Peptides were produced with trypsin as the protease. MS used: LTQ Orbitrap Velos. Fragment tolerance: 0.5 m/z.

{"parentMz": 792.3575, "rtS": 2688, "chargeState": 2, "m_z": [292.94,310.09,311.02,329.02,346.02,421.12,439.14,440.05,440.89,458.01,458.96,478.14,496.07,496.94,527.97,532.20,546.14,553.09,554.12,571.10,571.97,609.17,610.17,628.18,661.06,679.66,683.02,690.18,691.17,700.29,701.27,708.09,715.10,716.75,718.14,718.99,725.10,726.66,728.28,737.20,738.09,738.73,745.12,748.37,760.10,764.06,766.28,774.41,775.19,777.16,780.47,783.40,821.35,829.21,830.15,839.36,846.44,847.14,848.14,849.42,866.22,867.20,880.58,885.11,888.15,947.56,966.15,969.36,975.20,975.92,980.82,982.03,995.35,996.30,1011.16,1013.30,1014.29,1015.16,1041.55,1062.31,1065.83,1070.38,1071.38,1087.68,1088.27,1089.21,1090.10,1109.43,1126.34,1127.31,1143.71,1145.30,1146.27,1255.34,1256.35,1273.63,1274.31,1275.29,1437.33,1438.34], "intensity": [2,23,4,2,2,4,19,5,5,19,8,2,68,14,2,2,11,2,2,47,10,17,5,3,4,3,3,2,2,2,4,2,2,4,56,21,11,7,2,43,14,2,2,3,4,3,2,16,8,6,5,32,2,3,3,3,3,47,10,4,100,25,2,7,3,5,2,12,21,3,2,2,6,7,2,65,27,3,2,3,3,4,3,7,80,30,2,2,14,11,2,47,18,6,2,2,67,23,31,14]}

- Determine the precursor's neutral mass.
  It comes to 1582.700 Da, via (m/z − 1.00728) × 2.

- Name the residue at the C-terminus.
  Residue: lysine (K).

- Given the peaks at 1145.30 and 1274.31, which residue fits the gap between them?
  Observed difference: 129.01. Matching residue: glutamate (E). Residue mass: 129.04.

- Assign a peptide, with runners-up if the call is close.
  - [-17.0265]-QNCELFEQLGEYK: very high, 99%

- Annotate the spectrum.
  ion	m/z
y(2)-NH3	292.94
y(2)	310.09
b(3)	329.02
y(3)-H2O	421.12
y(3)	439.14
b(4)	458.01
b(4) isotope	458.96
y(4)-H2O	478.14
y(4)	496.07
y(4) isotope	496.94
b(5)-H2O	553.09
b(5)	571.10
b(5) isotope	571.97
y(5)	609.17
y(5) isotope	610.17
y(10)^2	628.18
y(11)^2	679.66
b(6)	718.14
b(6) isotope	718.99
y(6)	737.20
y(6) isotope	738.09
precursor-H2O^2	783.40
b(7)-H2O	829.21
b(7)	847.14
b(7) isotope	848.14
y(7)	866.22
y(7) isotope	867.20
b(8)	975.20
y(8)-H2O	995.35
y(8)-NH3	996.30
y(8)	1013.30
y(8) isotope	1014.29
b(9)-H2O	1070.38
b(9)	1088.27
b(9) isotope	1089.21
y(9)-NH3	1109.43
y(9)	1126.34
b(10)	1145.30
b(10) isotope	1146.27
b(11)	1274.31
b(11) isotope	1275.29
b(12)	1437.33
b(12) isotope	1438.34

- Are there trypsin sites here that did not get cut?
  Zero missed sites.

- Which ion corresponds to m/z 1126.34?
  That's y(9) at m/z 1126.34, in other words the last 9 residues (LFEQLGEYK), charge 1+.